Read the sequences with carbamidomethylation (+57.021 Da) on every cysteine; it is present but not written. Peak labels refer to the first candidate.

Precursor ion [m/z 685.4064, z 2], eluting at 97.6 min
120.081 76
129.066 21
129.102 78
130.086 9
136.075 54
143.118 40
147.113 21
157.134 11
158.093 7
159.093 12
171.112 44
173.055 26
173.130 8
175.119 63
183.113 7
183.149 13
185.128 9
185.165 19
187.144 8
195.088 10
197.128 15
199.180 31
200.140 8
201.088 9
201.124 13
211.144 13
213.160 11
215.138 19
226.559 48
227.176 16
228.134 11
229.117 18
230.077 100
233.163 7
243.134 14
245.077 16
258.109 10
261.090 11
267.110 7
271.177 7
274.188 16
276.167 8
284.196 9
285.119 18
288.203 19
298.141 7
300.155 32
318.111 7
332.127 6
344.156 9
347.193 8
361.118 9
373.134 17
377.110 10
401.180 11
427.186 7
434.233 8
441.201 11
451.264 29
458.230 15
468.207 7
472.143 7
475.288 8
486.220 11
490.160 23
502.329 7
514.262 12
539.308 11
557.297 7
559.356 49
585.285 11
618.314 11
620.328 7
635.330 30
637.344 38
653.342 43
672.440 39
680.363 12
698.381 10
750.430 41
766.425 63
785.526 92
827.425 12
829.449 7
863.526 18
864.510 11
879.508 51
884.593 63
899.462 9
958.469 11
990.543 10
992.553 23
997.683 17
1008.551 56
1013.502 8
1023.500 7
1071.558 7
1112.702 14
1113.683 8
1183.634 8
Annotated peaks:
175.119 → y1 +R
276.167 → y2 +T
502.329 → y4 +II
559.356 → y5 +G
672.440 → y6 +I
785.526 → y7 +I
884.593 → y8 +V
997.683 → y9 +L
1112.702 → y10 +D
129.066 → b2 +GA
258.109 → b3 +E
373.134 → b4 +D
486.220 → b5 +L
585.285 → b6 +V
698.381 → b7 +I
158.093 → y1-NH3
468.207 → b5-H2O
680.363 → b7-H2O
557.297 → a6
284.196 → internal-IIG
ID: GAEDLVIIGIITR (prob. 0.99)
Modifications: none; Molecular formula: C61H108N16O19; Calculated monoisotopic mass: 1368.7977 Da; Precursor mass error: +0.4 ppm; Explained intensity: 23%; Cleavages seen: 10 of 12; Taxon: Fervidobacterium pennivorans; Order not shown by the fragments: G1-A2
Apparently also in the isolation window: DGGM[Oxidation]EIIWYLR, 2+, precursor 684.83. Ions: b2 173.055, b3 230.077, y2 288.203, b4 377.110, y3 451.264, y4 637.344, y5 750.430, y7 992.553

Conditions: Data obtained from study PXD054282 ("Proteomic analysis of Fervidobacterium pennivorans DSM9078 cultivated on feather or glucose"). Source species: Fervidobacterium pennivorans DSM 9078. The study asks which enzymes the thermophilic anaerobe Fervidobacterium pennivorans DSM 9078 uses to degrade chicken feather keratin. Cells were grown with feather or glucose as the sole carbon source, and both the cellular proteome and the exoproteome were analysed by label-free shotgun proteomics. Sample conditions: strain: DSM 9078; genome: CP003260. Enzyme used for proteolysis: trypsin. Instrument of acquisition: Orbitrap Exploris 480.